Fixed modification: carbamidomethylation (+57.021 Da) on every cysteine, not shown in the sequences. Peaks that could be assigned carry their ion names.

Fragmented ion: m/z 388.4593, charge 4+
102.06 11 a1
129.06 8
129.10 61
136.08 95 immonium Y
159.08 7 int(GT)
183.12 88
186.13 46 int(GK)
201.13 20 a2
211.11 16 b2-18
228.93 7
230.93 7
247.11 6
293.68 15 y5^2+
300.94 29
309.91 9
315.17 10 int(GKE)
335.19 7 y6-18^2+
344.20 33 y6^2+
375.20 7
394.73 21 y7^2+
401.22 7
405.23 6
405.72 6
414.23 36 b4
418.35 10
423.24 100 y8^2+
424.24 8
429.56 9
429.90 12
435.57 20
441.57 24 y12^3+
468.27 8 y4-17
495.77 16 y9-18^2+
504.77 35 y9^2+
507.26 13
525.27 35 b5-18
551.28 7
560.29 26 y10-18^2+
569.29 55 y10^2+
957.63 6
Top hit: EVGKEYGTTTGRPR
Confidence: very strong
Modifications: none | Elemental formula: C65H107N21O23 | Monoisotopic mass: 1549.7849 Da | Error: +14.9 ppm | Matched intensity: 65% | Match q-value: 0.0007 | Neutral mass: 1549.808 Da

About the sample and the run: Recorded for this sample: material: bacterial cells; medium: meat simulation medium; time: exponential growth phase. Cleaved with trypsin. Recorded with HCD fragmentation (instrument: Q Exactive HF-X).